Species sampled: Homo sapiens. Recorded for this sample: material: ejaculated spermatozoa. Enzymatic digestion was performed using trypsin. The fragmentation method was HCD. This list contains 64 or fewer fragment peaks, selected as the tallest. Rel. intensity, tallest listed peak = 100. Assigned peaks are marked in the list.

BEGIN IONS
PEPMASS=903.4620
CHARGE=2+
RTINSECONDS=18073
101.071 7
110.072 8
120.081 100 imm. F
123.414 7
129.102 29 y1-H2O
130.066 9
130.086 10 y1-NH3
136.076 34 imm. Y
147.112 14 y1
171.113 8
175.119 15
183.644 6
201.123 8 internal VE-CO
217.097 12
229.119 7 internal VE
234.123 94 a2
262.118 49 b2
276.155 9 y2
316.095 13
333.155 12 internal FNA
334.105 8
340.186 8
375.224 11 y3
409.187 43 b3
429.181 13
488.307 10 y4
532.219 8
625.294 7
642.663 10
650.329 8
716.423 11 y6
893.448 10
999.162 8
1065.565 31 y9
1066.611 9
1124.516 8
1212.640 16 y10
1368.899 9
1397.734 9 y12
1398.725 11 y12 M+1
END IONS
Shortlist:
- NFFNAFYSVVELVEK 99%
PTMs: none
Calculated mass: 1804.9036 Da
Matched intensity: 73%
Cleavages seen: 9 of 14
Protein match: Ubiquitin thioesterase OTUB2 (OTUB2, Q96DC9)
Residues: 97-111
Organism: Homo sapiens
Precursor neutral mass: 1804.909 Da
Residues whose order the peaks leave open: N1-F2, N4-A5, Y7-V9, V10-E11